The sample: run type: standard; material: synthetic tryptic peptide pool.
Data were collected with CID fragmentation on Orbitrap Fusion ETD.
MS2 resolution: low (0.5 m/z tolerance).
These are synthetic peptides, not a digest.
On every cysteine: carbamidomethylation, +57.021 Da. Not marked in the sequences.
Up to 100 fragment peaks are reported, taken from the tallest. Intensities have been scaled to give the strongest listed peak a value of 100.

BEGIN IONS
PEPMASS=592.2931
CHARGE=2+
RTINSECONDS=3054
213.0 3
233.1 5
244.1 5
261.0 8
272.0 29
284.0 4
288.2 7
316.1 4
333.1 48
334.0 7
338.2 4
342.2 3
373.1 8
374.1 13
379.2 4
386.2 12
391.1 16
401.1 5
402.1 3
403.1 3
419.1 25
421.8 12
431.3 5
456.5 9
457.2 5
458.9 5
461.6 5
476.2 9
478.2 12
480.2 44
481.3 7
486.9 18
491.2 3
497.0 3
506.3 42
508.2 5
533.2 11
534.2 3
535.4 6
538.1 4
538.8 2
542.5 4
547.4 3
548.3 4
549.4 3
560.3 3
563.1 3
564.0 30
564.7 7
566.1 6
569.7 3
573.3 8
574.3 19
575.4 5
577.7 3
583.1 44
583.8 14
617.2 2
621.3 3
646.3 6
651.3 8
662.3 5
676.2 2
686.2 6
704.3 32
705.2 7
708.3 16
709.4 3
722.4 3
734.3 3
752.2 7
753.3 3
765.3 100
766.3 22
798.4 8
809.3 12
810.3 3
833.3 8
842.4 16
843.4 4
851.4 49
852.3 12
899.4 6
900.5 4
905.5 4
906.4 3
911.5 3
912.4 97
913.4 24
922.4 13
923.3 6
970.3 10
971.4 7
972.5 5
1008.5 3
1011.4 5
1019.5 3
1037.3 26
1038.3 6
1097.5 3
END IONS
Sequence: GDVFGDIFWK
How sure: 99%
Competing matches: none in contention
Formula: C58H78N12O15; Precursor error: +0.6 ppm; Share of listed intensity explained: 63%; Observed mass: 1182.572 Da; Order not fixed by the main ion series: D6-I7
Peak labels:
| m/z | ion |
|---|---|
| 333.1 | y2+ |
| 480.2 | y3+ |
| 708.3 | y5+ |
| 765.3 | y6+ |
| 912.4 | y7+ |
| 1011.4 | y8+ |
| 506.3 | y8++ |
| 564.0 | y9++ |
| 272.0 | b3+ |
| 419.1 | b4+ |
| 476.2 | b5+ |
| 704.3 | b7+ |
| 851.4 | b8+ |
| 1037.3 | b9+ |
| 374.1 | y6-H2O++ |
| 401.1 | b4-H2O+ |
| 686.2 | b7-H2O+ |
| 833.3 | b8-H2O+ |
| 244.1 | a3+ |
| 391.1 | a4+ |
| 583.1 | precursor-H2O++ |
| 481.3 | y3+ M+1 |
| 705.2 | b7+ M+1 |
| 709.4 | y5+ M+1 |
| 766.3 | y6+ M+1 |
| 852.3 | b8+ M+1 |
| 913.4 | y7+ M+1 |
| 1038.3 | b9+ M+1 |